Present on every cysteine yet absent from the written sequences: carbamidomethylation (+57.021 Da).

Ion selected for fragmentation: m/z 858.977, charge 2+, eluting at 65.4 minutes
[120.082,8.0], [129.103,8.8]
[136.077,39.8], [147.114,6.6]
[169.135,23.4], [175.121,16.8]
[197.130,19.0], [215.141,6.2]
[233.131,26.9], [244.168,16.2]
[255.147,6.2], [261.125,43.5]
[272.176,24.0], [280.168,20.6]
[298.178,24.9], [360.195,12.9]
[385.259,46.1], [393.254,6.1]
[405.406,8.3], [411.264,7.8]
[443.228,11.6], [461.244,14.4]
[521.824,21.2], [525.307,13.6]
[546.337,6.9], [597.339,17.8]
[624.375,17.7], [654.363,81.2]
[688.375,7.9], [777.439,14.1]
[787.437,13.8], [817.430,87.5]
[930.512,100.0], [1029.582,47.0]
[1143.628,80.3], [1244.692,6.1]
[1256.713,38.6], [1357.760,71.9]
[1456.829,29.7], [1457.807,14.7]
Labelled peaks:
136.077,imm Y
169.135,int PV-CO
175.121,y1+
197.130,int PV
215.141,int TL
233.131,a2+
255.147,y2-NH3+
261.125,b2+
272.176,y2+
280.168,int PVT-H2O
298.178,int PVT
360.195,b3+
385.259,y3+
411.264,int PVTL
443.228,b4-H2O+
461.244,b4+
525.307,int PVTLN
597.339,y5+
624.375,int PVTLNV
654.363,y6+
688.375,b6+
777.439,y14++
787.437,b7+
817.430,y7+
930.512,y8+
1029.582,y9+
1143.628,y10+
1256.713,y11+
1357.760,y12+
1456.829,y13+
Top candidate: YPVTLNVLYGPDLPR (very strong)
Modifications: none
Matched intensity: 90%
Neutral mass: 1715.939 Da
Residues the ladder does not order: P11-D12

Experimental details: Material from Homo sapiens was analysed. Ions fragmented via HCD.